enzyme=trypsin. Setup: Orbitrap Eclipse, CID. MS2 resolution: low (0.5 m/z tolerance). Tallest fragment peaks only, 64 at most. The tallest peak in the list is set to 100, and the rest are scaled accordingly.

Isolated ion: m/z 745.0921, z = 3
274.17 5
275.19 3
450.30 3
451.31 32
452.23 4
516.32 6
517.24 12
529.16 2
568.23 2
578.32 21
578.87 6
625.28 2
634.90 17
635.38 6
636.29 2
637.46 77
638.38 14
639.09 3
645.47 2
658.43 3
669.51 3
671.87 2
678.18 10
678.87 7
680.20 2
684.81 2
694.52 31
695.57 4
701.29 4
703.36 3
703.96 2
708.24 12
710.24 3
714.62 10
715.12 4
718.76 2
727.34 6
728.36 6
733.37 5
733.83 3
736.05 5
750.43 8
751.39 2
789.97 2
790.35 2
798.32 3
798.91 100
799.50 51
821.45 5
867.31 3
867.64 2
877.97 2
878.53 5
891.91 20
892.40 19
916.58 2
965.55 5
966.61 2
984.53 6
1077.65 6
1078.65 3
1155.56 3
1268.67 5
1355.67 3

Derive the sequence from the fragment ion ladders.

Taking the precursor at m/z 745.0921 with its charge of 3+, we get a neutral mass of 2232.254 Da.

y ions, from the C-terminus, starting at water plus a proton (19.018):
y1 451.31: +432.29 = K(+304.21)
y2 637.46: +186.15 = W
y3 750.43: +112.97 = L/I
y4 878.53: +128.10 = Q
y5 965.55: +87.02 = S
MH+ minus the last y ion: 1267.71 = an open gap

The b series goes from the N-terminus, and its starting value is a proton (1.007):
b(n) 821.45: +820.44 = an open gap
b(n) 984.53: +163.08 = Y
b(n) 1155.56: +171.03 = a gap consistent with G + N
b(n) 1268.67: +113.11 = L/I
b(n) 1355.67: +87.00 = S

Together the steps give [820.44]Y[171.03]LSQLWK[TMTpro], with each open stretch written as its mass. L is written for L/I.

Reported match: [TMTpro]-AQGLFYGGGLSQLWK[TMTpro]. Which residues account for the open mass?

[TMTpro]-AQGLF weighs 820.477, for the gap of 820.44.
GGG weighs 171.064, for the gap of 171.03.
Whole peptide: calculated 2232.255 Da, measured 2232.254.

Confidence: 99%
Peaks accounted for: 798.91 b(13)^2 | 637.46 y(2) | 451.31 y(1) | 578.32 b(9)^2 | 891.91 b(14)^2 | 634.90 b(10)^2 | 638.38 y(2)+i | 678.18 b(11)^2 | 750.43 y(3) | 984.53 b(6) | 965.55 y(5) | 878.53 y(4) | 1268.67 b(10) | 821.45 b(5) | 452.23 y(1)+i | 1155.56 b(9) | 1355.67 b(11) | 789.97 b(13)-H2O^2 | 625.28 y(9)^2 | 751.39 y(3)+i